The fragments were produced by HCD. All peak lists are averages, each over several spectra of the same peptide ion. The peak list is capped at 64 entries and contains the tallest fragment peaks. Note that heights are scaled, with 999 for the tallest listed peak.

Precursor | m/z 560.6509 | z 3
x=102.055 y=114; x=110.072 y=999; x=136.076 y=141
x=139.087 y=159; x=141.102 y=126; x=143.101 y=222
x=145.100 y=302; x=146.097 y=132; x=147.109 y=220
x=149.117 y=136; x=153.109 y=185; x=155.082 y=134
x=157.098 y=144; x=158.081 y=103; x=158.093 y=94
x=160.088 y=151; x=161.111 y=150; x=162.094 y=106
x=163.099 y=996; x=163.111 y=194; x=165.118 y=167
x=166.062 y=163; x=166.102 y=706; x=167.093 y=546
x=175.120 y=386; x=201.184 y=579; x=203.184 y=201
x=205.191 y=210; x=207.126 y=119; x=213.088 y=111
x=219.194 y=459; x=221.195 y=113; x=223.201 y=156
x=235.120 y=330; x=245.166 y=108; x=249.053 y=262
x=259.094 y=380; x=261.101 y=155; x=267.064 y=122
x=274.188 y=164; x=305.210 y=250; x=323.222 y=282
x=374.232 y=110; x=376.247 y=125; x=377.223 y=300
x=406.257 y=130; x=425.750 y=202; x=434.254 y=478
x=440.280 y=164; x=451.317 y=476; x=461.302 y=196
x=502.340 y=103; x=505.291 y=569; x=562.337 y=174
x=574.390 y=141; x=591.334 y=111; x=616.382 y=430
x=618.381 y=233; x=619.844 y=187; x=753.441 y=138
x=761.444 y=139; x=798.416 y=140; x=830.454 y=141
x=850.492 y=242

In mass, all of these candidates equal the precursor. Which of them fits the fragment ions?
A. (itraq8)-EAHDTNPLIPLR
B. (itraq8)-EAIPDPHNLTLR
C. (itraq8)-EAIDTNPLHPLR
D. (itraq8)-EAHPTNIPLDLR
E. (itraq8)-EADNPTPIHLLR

(itraq8)-EAIPDPHNLTLR (B).

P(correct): 0.99
Matched peaks: {"Imm-E": 102.055, "Imm-H": 110.072, "y1-NH3": 158.093, "y1": 175.120, "intact tag": 305.210, "y6++": 377.223, "a1": 406.257, "y7++": 425.750, "b1": 434.254, "y4": 502.340, "b2": 505.291, "y5": 616.382, "b3": 618.381, "y6": 753.441, "b5": 830.454, "y7": 850.492}